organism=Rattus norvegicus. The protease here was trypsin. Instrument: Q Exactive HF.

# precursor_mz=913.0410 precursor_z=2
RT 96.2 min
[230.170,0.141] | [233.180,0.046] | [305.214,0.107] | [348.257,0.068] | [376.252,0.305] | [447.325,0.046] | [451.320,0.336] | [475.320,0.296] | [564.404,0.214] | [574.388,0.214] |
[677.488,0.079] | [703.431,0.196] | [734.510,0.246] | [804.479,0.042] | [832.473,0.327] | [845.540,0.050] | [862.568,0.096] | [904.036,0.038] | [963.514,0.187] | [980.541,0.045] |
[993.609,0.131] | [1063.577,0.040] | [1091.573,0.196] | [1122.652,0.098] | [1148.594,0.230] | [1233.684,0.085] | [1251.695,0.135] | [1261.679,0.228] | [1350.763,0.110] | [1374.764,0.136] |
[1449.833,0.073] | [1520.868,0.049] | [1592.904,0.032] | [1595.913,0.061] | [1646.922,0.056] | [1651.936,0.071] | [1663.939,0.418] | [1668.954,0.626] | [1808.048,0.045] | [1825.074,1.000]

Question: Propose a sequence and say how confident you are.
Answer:
1. [TMTpro]-AVVEEMQGLLK[TMTpro], probability 0.99

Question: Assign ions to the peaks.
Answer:
mz,ion
305.214,cleaved tag
348.257,a1+
376.252,b1+
447.325,a2+
451.320,y1+
475.320,b2+
564.404,y2+
574.388,b3+
677.488,y3+
703.431,b4+
734.510,y4+
804.479,a5+
832.473,b5+
845.540,y5-NH3+
862.568,y5+
904.036,precursor-H2O++
963.514,b6+
993.609,y6+
1063.577,a7+
1091.573,b7+
1122.652,y7+
1148.594,b8+
1233.684,y8-H2O+
1251.695,y8+
1261.679,b9+
1350.763,y9+
1374.764,b10+
1449.833,y10+
1825.074,precursor+

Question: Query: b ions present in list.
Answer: b1, b2, b3, b4, b5, b6, b7, b8, b9 and b10.

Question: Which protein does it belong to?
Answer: Transducin beta-like protein 2 (Tbl2, A6J0E6), residues 402 to 412.